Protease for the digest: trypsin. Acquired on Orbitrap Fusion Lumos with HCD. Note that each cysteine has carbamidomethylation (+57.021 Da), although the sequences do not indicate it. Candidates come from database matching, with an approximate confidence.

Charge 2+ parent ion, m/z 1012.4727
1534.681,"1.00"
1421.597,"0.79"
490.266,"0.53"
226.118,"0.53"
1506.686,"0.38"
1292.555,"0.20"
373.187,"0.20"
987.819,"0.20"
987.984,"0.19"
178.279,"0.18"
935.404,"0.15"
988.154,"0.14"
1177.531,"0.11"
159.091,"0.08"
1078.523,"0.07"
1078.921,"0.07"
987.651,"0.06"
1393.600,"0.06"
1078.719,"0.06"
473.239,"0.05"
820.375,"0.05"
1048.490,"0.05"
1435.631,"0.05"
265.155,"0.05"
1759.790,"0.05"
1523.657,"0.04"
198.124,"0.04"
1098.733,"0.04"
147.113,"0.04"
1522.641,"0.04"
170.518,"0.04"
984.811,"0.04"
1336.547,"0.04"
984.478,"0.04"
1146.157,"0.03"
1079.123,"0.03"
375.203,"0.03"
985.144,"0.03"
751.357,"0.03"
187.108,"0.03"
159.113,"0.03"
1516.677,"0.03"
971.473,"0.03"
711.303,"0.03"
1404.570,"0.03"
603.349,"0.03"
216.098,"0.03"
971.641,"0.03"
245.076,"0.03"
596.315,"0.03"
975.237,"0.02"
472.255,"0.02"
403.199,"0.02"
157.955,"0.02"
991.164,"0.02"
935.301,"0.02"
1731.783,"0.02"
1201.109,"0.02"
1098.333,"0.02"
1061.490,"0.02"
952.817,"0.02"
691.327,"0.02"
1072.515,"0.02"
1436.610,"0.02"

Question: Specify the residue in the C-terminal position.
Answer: V = valine.

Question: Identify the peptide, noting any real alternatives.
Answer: RMQQFEDLEDEIPQFV
Conf.: confident
Competing matches: none in contention

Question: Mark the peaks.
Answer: y2 = 265.155, y4 = 490.266, y5 = 603.349, b5 = 691.327, b6 = 820.375, b7 = 935.404, b8 = 1048.490, b9 = 1177.531, b10 = 1292.555, b11 = 1421.597, b11²⁺ = 711.303, b12 = 1534.681, b14 = 1759.790, y3-H2O = 375.203, y4-H2O = 472.255, y4-NH3 = 473.239, y9-NH3 = 1072.515, b11-NH3 = 1404.570, b12-H2O = 1516.677, a11 = 1393.600, a12 = 1506.686, internal PQ-CO = 198.124, internal PQ = 226.118, internal ED = 245.076, internal PQF = 373.187

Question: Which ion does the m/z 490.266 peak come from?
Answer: Peak at m/z 490.266, assigned y4: the last 4 residues (PQFV), charge 1+.

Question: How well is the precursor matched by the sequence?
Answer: Since the calculated m/z is 1012.4751, the error works out to -2.4 ppm.

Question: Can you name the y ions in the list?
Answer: y2, y4 and y5.